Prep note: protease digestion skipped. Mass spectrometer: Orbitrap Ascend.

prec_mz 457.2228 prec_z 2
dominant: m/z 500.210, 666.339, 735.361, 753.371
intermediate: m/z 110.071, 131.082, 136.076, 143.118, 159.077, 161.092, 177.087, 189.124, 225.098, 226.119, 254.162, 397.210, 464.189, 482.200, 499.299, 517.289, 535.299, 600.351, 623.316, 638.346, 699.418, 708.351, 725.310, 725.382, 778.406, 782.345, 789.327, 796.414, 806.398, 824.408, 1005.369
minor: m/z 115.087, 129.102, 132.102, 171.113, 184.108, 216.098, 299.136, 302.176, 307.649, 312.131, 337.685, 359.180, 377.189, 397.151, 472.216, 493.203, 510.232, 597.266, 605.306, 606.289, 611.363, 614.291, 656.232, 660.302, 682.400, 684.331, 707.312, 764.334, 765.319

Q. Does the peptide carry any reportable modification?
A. No, none.

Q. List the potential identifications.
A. {"SHSTSPQGL": "high, 99%"}

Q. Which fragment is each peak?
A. 110.07: immonium H, 132.10: y1, 171.11: y2-H2O, 189.12: y2, 225.10: b2, 299.14: b6^2, 312.13: b3, 397.21: y4-NH3, 472.22: a5, 482.20: b5-H2O, 500.21: b5, 597.27: b6, 707.31: b7-H2O, 764.33: b8-H2O, 765.32: b8-NH3, 782.35: b8

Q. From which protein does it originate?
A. Protein FAM83H (FAM83H, Q6ZRV2), residues 840 to 848.